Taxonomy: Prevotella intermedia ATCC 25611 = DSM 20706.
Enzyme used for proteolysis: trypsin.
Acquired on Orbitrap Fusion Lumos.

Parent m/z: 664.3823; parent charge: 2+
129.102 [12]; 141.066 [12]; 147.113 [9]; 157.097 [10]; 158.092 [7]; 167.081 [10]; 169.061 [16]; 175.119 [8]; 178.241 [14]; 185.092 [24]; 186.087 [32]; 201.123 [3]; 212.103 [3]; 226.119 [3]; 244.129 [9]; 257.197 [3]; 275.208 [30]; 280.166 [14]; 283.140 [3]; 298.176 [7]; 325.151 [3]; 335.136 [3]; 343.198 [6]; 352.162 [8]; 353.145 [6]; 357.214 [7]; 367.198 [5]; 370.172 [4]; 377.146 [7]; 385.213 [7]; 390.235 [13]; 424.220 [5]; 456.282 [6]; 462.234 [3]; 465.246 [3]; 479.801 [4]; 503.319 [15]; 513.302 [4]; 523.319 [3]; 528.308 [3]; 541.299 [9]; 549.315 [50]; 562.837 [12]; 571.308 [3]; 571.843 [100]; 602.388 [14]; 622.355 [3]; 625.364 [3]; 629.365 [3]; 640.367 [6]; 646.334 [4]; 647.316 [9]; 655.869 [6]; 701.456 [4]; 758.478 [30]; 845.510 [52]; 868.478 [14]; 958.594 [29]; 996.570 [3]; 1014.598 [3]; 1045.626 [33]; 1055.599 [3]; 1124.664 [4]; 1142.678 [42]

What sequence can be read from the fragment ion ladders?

The precursor m/z of 664.3823 at charge 2+ translates to a neutral mass of 1326.750 Da.

The y series is read from the C-terminus and starts from water plus a proton (19.018):
y1 147.113: +128.095 = K
y2 275.208: +128.095 = K
y3 390.235: +115.027 = D
y4 503.319: +113.084 = L/I
y5 602.388: +99.069 = V
y6 701.456: +99.068 = V
y7 758.478: +57.022 = G
y8 845.510: +87.032 = S
y9 958.594: +113.084 = L/I
y10 1045.626: +87.032 = S
y11 1142.678: +97.052 = P
End of the y ladder to MH+: 185.08 = a gap that may be A + N, or G + Q (this step gives no order)

b fragments, read from the N-terminus, starting with one proton (1.007):
b2 186.087: +185.080 = a gap that may be A + N, or G + Q (this step gives no order)
b3 283.140: +97.053 = P
b4 370.172: +87.032 = S

Putting the steps together: [185.080]PSLSGVVLDKK. This is not a full sequence. L stands for leucine or isoleucine, which have the same mass.

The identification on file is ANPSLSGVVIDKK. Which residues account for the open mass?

AN accounts for the 185.080 gap (calc. 185.080).
Calculated mass 1326.751 Da; observed 1326.750 Da.

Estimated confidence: very strong
Peak annotations: 571.843 [y11^2], 845.510 [y8], 1142.678 [y11], 1045.626 [y10], 186.087 [b2], 758.478 [y7], 275.208 [y2], 958.594 [y9], 185.092 [int PS], 169.061 [b2-NH3], 503.319 [y4], 602.388 [y5], 280.166 [int PSL-H2O], 390.235 [y3], 562.837 [y11-H2O^2], 129.102 [y1-H2O], 167.081 [int PS-H2O], 157.097 [int GV], 244.129 [int DK], 541.299 [int PSLSGV], 147.113 [y1], 352.162 [b4-H2O], 158.092 [a2], 298.176 [int PSL], 357.214 [int IDK], 456.282 [int VIDK], 343.198 [int SGVV], 353.145 [b4-NH3], 655.869 [prec-NH3^2], 479.801 [y9^2], 1124.664 [y11-H2O], 370.172 [b4], 701.456 [y6], 257.197 [y2-H2O], 201.123 [int SL], 283.140 [b3], 523.319 [y10^2], 212.103 [int NP], 465.246 [b5-H2O]